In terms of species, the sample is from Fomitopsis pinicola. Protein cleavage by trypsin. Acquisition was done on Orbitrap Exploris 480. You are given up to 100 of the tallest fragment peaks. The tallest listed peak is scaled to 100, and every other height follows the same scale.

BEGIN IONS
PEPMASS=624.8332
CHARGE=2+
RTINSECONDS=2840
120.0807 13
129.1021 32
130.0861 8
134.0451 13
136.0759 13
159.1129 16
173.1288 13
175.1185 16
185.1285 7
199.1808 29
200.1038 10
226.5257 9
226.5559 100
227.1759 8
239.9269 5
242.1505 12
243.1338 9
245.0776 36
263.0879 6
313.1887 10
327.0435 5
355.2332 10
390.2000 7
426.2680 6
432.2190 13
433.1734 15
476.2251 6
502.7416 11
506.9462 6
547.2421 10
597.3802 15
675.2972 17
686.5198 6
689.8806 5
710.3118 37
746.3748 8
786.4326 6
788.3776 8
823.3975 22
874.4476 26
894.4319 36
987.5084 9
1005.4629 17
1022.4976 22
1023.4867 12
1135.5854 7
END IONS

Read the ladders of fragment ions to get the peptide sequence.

Neutral mass 1247.652 Da (precursor m/z 624.8332, 2+).

The y-ion series, read from the C-terminus, with a start of 19.018 (water plus a proton):
y1 175.1185: +156.1007 = R
y3 432.2190: +257.1005 = possibly A + W, or C(+57.02) + P, or E + Q
y4 547.2421: +115.0231 = D
y5 710.3118: +163.0697 = Y
y6 823.3975: +113.0857 = L/I
y7 894.4319: +71.0344 = A
y8 1022.4976: +128.0657 = Q
y9 1135.5854: +113.0878 = L/I
How far from the last y ion to MH+? 113.07 = L/I

b series, read from the N-terminus, starting from a proton (1.007):
b2 227.1759: +226.1686 = perhaps L/I + L/I
b3 355.2332: +128.0573 = Q
b4 426.2680: +71.0348 = A

Putting the steps together: LLQALYD[257.1005]R. This is not a full sequence. L is written for L/I.

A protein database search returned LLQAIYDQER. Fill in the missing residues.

257.1005 Da is QE, whose residues add up to 257.101.
Peptide mass: 1247.651 Da (calculated).

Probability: 99%
Annotation: 175.1185 is y1; 432.2190 is y3; 547.2421 is y4; 710.3118 is y5; 823.3975 is y6; 894.4319 is y7; 1022.4976 is y8; 1135.5854 is y9; 227.1759 is b2; 355.2332 is b3; 426.2680 is b4; 1005.4629 is y8-NH3; 502.7416 is y8-H2O(2+); 199.1808 is a2; 313.1887 is internal LQA; 136.0759 is immonium Y